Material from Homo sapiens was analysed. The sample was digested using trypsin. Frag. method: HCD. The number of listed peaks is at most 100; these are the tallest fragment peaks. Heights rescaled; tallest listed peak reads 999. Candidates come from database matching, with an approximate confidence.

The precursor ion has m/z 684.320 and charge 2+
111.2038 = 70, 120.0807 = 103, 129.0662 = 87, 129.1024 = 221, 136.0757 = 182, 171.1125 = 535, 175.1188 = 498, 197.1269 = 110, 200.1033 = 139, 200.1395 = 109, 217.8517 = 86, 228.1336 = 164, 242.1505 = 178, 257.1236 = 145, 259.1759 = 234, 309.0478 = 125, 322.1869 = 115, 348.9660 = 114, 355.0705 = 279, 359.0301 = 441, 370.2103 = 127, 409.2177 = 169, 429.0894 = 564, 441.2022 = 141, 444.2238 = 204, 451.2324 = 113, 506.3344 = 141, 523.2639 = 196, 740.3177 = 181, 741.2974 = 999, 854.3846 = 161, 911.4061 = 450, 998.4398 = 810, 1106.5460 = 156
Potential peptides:
1. IGAQSGLGC(cam)N(deam)SFR: 0.99
PTMs: carbamidomethylation on C9 and deamidation on N10; Molecular formula: C56H90N18O20S; Theoretical neutral mass: 1366.6299 Da; Intensity explained: 56%; Protein match: Natriuretic peptides A (NPPA, P01160); Location: 138-150; Protein's organism: Homo sapiens
Peak assignments: 120.0807 (F immonium), 129.0662 (internal-GA), 171.1125 (b2), 175.1188 (y1), 200.1033 (internal-AQ), 228.1336 (internal-GLG), 242.1505 (b3), 257.1236 (internal-GAQ), 322.1869 (y2), 370.2103 (b4), 409.2177 (y3), 741.2974 (y6), 854.3846 (y7), 911.4061 (y8), 998.4398 (y9)